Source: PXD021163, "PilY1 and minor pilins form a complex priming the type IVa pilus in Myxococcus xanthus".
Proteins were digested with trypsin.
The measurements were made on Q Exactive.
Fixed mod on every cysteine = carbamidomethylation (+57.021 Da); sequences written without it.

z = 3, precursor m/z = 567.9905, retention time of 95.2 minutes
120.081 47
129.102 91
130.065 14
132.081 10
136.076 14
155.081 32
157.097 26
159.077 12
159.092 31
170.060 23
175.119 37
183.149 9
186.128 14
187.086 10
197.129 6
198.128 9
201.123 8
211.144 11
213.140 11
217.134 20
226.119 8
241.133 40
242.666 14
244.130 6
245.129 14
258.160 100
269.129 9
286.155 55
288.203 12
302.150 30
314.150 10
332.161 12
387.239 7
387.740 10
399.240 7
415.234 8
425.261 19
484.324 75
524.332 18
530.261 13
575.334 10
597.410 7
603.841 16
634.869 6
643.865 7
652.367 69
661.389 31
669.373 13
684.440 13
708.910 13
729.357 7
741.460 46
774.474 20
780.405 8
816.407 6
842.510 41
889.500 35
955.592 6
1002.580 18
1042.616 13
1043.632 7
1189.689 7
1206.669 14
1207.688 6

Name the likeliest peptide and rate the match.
{"WVLPGFIDLHVHLR": "99%"}

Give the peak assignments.
ion	m/z
immonium F	120.08
int. PG	155.08
immonium W	159.09
y1	175.12
int. LP-CO	183.15
int. LP	211.14
a2	258.16
b2	286.16
y2	288.20
int. PGF	302.15
y6(2+)	387.74
b3	399.24
int. LPGF	415.23
y3	425.26
y4	524.33
int. PGFID	530.26
y9(2+)	575.33
y10(2+)	603.84
y11(2+)	652.37
y5	661.39
y12(2+)	708.91
y6	774.47
y7	889.50
y8	1002.58
y10	1206.67